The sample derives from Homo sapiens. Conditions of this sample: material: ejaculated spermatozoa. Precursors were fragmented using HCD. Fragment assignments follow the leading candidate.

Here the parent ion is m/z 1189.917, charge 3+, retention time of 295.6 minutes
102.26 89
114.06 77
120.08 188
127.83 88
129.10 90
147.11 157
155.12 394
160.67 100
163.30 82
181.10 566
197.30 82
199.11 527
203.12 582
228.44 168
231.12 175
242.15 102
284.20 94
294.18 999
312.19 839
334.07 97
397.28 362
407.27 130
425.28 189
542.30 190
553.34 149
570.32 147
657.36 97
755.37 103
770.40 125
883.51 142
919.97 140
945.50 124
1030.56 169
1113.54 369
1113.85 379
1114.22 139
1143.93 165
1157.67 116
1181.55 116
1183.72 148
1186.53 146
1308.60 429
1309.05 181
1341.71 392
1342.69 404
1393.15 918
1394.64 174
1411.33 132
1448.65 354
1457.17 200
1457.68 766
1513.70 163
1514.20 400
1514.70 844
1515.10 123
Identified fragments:
| m/z | ion |
|---|---|
| 147.11 | y1 |
| 294.18 | y2 |
| 407.27 | y3 |
| 570.32 | y4 |
| 770.40 | y6 |
| 883.51 | y7 |
| 1030.56 | y8 |
| 1341.71 | y11 |
| 919.97 | y15 2+ |
| 1186.53 | y19 2+ |
| 1393.15 | y23 2+ |
| 1457.17 | y24 2+ |
| 1513.70 | y25 2+ |
| 231.12 | b2 |
| 542.30 | b5 |
| 129.10 | y1-H2O |
| 1448.65 | y24-NH3 2+ |
| 203.12 | a2 |
| 312.19 | int. PTL |
| 425.28 | int. PTLI |
| 553.34 | int. PTLIQ |
| 120.08 | imm. F |
| 1514.20 | y25 2+ M+1 |
| 1514.70 | y25 2+ M+2 |
Top candidate: VMPTLIQGLNEC(cam)C(cam)NVRPEDPVDFLAEYLFK
How sure: 90%
Modifications: carbamidomethylation on C12 and carbamidomethylation on C13
Bond coverage: 14 of 29
Protein: Adenylate kinase 7 (AK7, Q96M32)
Neutral mass: 3566.729 Da
Order not fixed by the main ion series: V1-M2, P3-L5, G8-E11, C12-V15, R16-D19, P20-D22, A25-E26